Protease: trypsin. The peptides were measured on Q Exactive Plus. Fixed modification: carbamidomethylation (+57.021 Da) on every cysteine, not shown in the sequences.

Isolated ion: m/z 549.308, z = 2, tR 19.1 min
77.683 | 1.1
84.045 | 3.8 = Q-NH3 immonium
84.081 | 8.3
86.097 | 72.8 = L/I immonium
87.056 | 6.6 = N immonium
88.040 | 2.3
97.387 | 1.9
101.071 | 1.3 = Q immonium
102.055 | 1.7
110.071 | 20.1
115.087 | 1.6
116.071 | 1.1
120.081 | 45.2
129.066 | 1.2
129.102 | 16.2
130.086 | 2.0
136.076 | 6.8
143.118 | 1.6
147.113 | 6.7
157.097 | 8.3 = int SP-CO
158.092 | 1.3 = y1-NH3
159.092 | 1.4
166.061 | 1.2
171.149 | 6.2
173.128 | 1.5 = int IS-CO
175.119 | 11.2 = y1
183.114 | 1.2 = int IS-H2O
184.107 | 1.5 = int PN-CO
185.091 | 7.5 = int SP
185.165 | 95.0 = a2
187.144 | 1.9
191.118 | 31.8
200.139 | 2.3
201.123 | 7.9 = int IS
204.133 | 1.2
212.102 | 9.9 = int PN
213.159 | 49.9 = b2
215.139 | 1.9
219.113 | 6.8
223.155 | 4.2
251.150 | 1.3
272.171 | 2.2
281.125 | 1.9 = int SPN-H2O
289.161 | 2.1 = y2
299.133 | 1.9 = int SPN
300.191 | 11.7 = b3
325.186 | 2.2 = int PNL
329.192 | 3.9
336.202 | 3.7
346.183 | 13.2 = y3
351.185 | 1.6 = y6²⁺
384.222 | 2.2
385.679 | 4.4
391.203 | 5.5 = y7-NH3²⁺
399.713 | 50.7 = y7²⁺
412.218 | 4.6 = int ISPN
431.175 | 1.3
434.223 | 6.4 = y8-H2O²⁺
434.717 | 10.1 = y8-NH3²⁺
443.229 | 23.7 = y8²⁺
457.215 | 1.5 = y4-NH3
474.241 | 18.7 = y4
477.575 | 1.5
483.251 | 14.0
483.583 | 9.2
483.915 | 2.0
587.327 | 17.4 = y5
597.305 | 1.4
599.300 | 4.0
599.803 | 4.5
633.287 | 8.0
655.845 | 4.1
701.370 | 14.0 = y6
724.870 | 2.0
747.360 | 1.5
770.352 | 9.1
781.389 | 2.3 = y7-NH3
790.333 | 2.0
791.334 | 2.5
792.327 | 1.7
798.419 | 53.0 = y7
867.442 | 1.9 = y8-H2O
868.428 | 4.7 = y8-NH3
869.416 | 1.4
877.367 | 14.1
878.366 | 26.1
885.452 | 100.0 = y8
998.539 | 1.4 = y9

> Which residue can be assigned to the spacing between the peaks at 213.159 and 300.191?
The peaks are 87.032 apart, matching serine (S) with residue mass 87.032.

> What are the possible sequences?
VISPNLQGNR
Reliability: near certain, 99%

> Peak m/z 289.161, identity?
The peak at m/z 289.161 is y2: the last 2 residues (NR), charge 1+.

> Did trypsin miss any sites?
No site was missed.

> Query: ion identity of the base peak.
The peak at m/z 885.452 comes from y8, that is, the last 8 residues (SPNLQGNR), charge 1+.

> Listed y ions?
y1, y2, y3, y4, y5, y6, y7, y8 and y9.